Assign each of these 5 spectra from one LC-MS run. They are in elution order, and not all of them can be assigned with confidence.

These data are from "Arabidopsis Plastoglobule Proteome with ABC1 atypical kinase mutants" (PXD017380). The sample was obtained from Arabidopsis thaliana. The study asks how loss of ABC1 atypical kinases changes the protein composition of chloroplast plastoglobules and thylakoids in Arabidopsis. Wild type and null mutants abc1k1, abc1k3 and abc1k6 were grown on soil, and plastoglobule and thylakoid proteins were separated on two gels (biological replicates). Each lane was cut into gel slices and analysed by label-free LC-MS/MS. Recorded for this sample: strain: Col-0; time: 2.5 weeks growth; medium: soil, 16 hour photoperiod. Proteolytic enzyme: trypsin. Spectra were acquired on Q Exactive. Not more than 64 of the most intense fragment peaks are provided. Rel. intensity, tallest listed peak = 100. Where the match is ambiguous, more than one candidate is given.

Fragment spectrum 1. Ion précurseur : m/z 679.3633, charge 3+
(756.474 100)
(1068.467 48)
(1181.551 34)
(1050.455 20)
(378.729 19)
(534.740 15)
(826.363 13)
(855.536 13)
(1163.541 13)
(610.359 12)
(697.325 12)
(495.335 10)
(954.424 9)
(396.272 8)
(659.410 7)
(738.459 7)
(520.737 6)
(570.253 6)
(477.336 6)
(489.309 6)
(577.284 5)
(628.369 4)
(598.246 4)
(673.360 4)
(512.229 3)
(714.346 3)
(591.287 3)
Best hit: M[+15.9949]VDVLVEQNIVPGIKVDK plus an aluminium ion in place of three protons (+23.958 Da), site not determined
Match probability: 0.90
Precursor neutral mass: 2035.068 Da
Peak annotations:
* 378.73 = y7^2
* 489.31 = y4
* 495.34 = int PGIKV
* 570.25 = a5
* 598.25 = b5
* 610.36 = int PGIKVD
* 659.41 = y6
* 673.36 = precursor-H2O^3
* 697.33 = b6
* 738.46 = y7-H2O
* 756.47 = y7
* 826.36 = b7
* 855.54 = y8
* 954.42 = b8
* 1050.46 = b9-H2O
* 1068.47 = b9
* 1163.54 = b10-H2O
* 1181.55 = b10

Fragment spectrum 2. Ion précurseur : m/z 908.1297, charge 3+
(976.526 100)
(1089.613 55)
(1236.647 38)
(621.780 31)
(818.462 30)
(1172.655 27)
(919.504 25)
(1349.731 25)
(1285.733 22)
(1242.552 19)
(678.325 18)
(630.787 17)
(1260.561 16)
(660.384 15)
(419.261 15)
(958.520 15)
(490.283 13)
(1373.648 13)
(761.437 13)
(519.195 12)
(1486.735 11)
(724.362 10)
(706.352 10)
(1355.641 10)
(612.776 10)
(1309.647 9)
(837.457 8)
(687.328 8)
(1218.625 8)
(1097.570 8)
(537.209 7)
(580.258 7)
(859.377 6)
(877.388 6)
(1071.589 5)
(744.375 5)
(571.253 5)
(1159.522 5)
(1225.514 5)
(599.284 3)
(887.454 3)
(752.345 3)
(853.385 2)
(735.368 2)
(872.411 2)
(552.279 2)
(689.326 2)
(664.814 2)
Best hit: EMLM[+31.9898]PKDPNATIIM[+15.9949]LGTGTGIAPFR
Match probability: 0.80
Alternative assignments: EM[+31.9898]LMPKDPNATIIM[+15.9949]LGTGTGIAPFR [0.10]
Localization is not certain.
Precursor neutral mass: 2721.367 Da
Peak annotations (best match):
* 490.28 = y4
* 519.20 = b4-H2O
* 537.21 = b4
* 552.28 = int PKDPN
* 571.25 = b10-H2O^2
* 580.26 = b10^2
* 621.78 = b11-H2O^2
* 630.79 = b11^2
* 660.38 = y6
* 678.33 = b12-H2O^2
* 687.33 = b12^2
* 735.37 = b13-NH3^2
* 761.44 = y7
* 818.46 = y8
* 859.38 = b7-H2O
* 877.39 = b7
* 919.50 = y9
* 958.52 = y10-H2O
* 976.53 = y10
* 1071.59 = y11-H2O
* 1089.61 = y11
* 1159.52 = b10
* 1172.66 = y12-CH4SO
* 1218.63 = y12-H2O
* 1236.65 = y12
* 1242.55 = b11-H2O
* 1260.56 = b11
* 1285.73 = y13-CH4SO
* 1349.73 = y13
* 1355.64 = b12-H2O
* 1373.65 = b12
* 1486.74 = b13

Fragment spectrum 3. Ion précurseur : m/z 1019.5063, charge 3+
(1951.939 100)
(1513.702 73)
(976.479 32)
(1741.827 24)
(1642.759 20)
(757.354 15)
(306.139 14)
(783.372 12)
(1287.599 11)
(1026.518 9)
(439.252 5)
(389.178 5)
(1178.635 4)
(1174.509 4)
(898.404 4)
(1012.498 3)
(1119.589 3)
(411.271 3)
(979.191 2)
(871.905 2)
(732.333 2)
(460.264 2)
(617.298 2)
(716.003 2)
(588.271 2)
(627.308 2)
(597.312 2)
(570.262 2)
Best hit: YAAISQDSGLVPIVEPEIM[+31.9898]LDGEHGIDR
Match probability: 0.40
Precursor neutral mass: 3055.497 Da
Peak annotations:
* 306.14 = b3
* 597.31 = y5
* 617.30 = b6-NH3
* 732.33 = b7-NH3
* 757.35 = y13^2
* 783.37 = y7
* 898.40 = y8
* 976.48 = y17^2
* 1174.51 = y10
* 1287.60 = y11
* 1513.70 = y13
* 1642.76 = y14
* 1741.83 = y15
* 1951.94 = y17

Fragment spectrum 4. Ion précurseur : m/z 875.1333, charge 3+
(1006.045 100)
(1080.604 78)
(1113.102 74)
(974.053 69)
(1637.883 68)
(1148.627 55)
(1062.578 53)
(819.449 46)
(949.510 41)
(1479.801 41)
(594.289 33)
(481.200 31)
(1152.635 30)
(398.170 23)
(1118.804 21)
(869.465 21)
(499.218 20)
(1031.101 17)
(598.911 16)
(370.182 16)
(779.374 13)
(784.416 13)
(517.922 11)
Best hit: DPNATIIM[+15.9949]LGTGTGIAPFRSFLWK with an M+1 precursor
Match probability: 0.90
Modifications: oxidation on M8 | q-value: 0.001 | Precursor neutral mass: 2622.378 Da (M+1 peak) | Stretches of unproven order: D1-N3, M8-L9, G10-T11, G12-A16, P17-K24
Peak annotations:
* 398.17 = b4
* 481.20 = b5-H2O
* 499.22 = b5
* 594.29 = b6-H2O
* 819.45 = y15^2
* 949.51 = y17^2
* 974.05 = y18-CH4SO^2
* 1006.05 = y18^2
* 1062.58 = y19^2
* 1080.60 = y8
* 1113.10 = y20^2
* 1148.63 = y21^2
* 1479.80 = y13
* 1637.88 = y15

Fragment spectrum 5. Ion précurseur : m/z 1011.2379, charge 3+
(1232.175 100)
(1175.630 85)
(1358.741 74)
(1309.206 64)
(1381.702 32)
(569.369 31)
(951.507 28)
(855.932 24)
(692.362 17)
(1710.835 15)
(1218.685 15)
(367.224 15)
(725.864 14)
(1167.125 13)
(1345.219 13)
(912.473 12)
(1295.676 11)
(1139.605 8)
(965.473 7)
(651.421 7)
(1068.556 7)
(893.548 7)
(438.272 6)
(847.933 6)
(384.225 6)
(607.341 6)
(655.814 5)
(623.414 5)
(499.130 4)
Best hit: VGVAGVMSHISTGGGASLELLEGKVLPGVIAL
Match probability: 0.90
Modifications: none | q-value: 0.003 | Source protein: Phosphoglycerate kinase 1, chloroplastic (PGK1, Q9LD57) | Position in protein: 442-473 | Organism: Arabidopsis thaliana | Precursor neutral mass: 3030.692 Da | Termini: one end was not made by the enzyme | Stretches of unproven order: V1-G5, V6-I10, S11-T12, G13-A16, S17-E19, L21-V25, P27-G28, I30-L32
Peak annotations:
* 384.23 = b5
* 438.27 = int PGVIA
* 569.37 = y6
* 725.86 = b17-H2O^2
* 855.93 = b19^2
* 912.47 = b20^2
* 951.51 = b10
* 1139.61 = b12
* 1167.13 = b25-NH3^2
* 1175.63 = b25^2
* 1232.18 = b26^2
* 1309.21 = b28^2
* 1358.74 = b29^2
* 1381.70 = b16
* 1710.84 = b19